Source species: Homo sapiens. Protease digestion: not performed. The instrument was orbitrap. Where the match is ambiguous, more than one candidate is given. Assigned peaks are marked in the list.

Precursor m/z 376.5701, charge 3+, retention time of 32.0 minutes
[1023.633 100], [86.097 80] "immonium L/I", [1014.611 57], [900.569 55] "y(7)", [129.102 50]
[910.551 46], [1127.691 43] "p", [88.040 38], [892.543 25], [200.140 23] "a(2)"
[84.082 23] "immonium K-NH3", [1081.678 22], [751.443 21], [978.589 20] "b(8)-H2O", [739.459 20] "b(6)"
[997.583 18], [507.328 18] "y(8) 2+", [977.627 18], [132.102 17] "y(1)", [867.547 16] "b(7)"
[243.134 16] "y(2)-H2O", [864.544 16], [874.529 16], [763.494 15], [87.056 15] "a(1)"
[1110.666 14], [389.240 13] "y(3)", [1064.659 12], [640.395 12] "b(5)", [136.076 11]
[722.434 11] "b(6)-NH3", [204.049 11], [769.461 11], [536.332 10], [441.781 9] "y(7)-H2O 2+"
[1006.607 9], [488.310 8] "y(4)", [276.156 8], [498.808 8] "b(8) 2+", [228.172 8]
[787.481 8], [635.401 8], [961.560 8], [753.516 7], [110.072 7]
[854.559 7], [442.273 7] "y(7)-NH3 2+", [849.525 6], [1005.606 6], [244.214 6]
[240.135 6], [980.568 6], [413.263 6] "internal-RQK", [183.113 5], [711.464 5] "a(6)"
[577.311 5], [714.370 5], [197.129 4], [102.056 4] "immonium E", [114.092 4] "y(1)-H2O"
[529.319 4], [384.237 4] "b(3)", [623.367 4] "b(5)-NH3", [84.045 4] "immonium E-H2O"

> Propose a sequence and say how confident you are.
NIRQKVKEL [very high, 99%]